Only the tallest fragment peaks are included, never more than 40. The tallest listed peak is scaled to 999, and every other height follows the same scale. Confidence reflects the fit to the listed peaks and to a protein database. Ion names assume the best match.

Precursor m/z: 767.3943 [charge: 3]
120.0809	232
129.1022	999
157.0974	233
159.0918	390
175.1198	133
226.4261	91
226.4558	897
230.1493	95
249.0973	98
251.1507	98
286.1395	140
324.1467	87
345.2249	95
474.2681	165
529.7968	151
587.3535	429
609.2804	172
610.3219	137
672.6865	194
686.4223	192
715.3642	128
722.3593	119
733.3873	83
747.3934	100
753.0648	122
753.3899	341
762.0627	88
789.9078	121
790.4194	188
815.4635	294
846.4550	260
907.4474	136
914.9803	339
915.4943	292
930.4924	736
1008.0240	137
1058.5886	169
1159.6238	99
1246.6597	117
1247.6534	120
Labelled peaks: y1 +R (175.1198), y3 +AV (345.2249), y4 +E (474.2681), y5 +I (587.3535), y6 +V (686.4223), y7 +E (815.4635), y8 +D (930.4924), y9 +K (1058.5886), y9^2 (529.7968), y10 +T (1159.6238), y11 +S (1246.6597), y14^2 +NAF (789.9078), y15^2 +L (846.4550), y16^2 +H (914.9803), y16^3 (610.3219), y17^2 +W (1008.0240), y18^3 +E (715.3642), b1 +[Carbamyl]-I (157.0974), b2 +E (286.1395), b4 +WH (609.2804), b5 +L (722.3593), b7 +NA (907.4474), a1 (129.1022), TK internal (230.1493), HL internal (251.1507), WH internal (324.1467), immonium F (120.0809), immonium W (159.0918), y11+i (1247.6534)
Putative peptide: [Carbamyl]-IEWHLNAFSTKDEVIEAVR
Probability: 0.85
Lower-ranked matches: anything else, probability 0.15
Molecular formula: C103H158N28O32
Monoisotopic mass: 2299.1597 Da
Cleavages seen: 16 of 18
Source protein: Collagen alpha-1(XIV) chain (COL14A1, Q05707)
Species: Homo sapiens
Precursor neutral mass: 2299.161 Da

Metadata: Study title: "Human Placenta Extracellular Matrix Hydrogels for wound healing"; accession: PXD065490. The analysed material came from Homo sapiens. The sample: material: decellularized placental extracellular matrix. Proteins were digested with trypsin. Analysis was carried out on Orbitrap Exploris 480.